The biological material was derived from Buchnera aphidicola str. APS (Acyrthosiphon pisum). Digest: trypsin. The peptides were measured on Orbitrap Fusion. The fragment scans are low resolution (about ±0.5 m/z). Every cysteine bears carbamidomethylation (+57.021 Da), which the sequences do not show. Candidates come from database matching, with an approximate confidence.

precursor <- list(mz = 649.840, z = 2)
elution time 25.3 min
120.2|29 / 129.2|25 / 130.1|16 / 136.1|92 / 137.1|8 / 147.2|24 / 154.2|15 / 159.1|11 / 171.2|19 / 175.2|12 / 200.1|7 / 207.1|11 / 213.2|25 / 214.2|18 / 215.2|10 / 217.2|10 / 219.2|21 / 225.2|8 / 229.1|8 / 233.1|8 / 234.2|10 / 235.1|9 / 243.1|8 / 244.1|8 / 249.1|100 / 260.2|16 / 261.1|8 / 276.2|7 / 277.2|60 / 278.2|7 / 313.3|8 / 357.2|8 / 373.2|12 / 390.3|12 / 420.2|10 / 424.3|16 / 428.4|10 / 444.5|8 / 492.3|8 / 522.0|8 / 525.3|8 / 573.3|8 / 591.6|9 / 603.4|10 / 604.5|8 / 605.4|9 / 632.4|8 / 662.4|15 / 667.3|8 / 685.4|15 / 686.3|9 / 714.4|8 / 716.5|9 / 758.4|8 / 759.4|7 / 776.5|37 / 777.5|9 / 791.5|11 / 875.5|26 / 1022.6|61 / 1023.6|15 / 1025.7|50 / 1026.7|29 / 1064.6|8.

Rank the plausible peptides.
YIFVNNQSVSK - 99%

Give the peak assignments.
imm(F) 120.2, y1-H2O 129.2, y1 147.2, y2-NH3 217.2, y2 234.2, a2 249.1, b2 277.2, y4 420.2, b3 424.3, y6 662.4, y7-H2O 758.4, y7 776.5, y7 iso1 777.5, y8 875.5, y9 1022.6, y9 iso1 1023.6